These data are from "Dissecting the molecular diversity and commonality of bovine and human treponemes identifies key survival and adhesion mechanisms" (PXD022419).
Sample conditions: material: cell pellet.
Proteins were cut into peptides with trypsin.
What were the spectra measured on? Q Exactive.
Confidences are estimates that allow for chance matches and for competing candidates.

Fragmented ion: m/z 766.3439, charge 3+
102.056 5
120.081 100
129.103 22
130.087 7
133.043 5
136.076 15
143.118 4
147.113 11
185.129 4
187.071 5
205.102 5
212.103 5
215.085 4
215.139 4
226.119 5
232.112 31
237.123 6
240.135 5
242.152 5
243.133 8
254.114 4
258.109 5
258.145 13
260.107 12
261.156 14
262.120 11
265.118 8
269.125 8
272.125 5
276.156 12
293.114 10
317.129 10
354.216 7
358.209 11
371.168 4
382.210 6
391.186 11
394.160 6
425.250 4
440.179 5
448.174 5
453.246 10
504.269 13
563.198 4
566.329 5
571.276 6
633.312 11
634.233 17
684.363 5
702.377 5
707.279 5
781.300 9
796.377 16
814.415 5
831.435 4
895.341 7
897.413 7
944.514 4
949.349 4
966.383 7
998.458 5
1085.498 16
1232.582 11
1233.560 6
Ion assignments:
- 120.081: immonium F
- 232.112: a2
- 129.103: y1-H2O
- 634.233: b6
- 796.377: y6
- 1085.498: y9
- 136.076: immonium Y
- 504.269: y4
- 258.145: y2-H2O
- 276.156: y2
- 260.107: b2
- 391.186: y3
- 147.113: y1
- 262.120: int FN
- 1232.582: y10
- 633.312: y5
- 293.114: int YE
- 317.129: b3
- 781.300: b7
- 243.133: int EL
- 265.118: int TY
- 966.383: b9
- 895.341: b8
- 130.087: y1-NH3
- 897.413: y7
- 237.123: int TY-CO
- 394.160: int TYE
- 448.174: b4
- 133.043: a1
- 187.071: int DA
- 998.458: y8
- 102.056: immonium E
- 949.349: b9-NH3
- 215.139: int EL-CO
- 563.198: b5
Leading candidate: C[Carbamidomethyl]VGMDAFNAVFSTTYELDEK
How sure: confident, 99%
Modified residues: carbamidomethylation on C1 | Theoretical neutral mass: 2296.0028 Da | Mass error: +3.1 ppm | Intensity explained: 73% | Bonds covered: 18 of 19 | Source protein: 4-hydroxybutyryl-CoA dehydratase/vinylacetyl-CoA-Delta-isomerase (HMPREF9195_01869, A0AA87NQI7) | Location: 104-123 | Precursor neutral mass: 2296.010 Da